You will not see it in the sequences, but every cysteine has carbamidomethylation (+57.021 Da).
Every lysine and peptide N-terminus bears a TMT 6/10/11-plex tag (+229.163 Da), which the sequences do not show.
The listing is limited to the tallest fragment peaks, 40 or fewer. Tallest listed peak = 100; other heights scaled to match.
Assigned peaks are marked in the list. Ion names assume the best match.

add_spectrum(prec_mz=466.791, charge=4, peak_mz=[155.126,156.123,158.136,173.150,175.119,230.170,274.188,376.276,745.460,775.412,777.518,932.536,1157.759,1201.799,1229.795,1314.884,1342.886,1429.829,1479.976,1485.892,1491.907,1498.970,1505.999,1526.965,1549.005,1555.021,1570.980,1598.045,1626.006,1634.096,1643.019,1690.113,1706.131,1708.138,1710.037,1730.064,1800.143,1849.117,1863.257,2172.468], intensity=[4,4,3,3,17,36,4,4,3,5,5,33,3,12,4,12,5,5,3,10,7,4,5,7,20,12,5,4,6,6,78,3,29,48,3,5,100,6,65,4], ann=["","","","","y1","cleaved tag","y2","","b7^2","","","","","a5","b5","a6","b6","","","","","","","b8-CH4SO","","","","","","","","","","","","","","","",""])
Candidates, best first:
#1 NNGKKLM[Oxidation]TVR [90%]
Intensity explained: 17%
Bond coverage: 5 of 9
Source protein: Small ribosomal subunit protein uS7 (RPS5, P46782)
Organism: Homo sapiens
Neutral mass: 1863.135 Da

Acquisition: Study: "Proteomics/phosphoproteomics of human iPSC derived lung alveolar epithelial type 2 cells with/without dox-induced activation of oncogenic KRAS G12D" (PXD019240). Organism of origin: Homo sapiens. Sample details: strain: iPSC line with NKX2-1 GFP and SFTPC tdTomato reporters; material: iPSC-derived alveolar epithelial type 2 cells; genotype: doxycycline-inducible KRAS G12D in AAVS1; extract: phosphopeptide enrichment; tmt mix: doxycycline vs vehicle. Proteins were subjected to digestion with trypsin. For these measurements the instrument was Q Exactive HF-X. Fragments with a clear isotope pattern were recalculated as singly charged ions.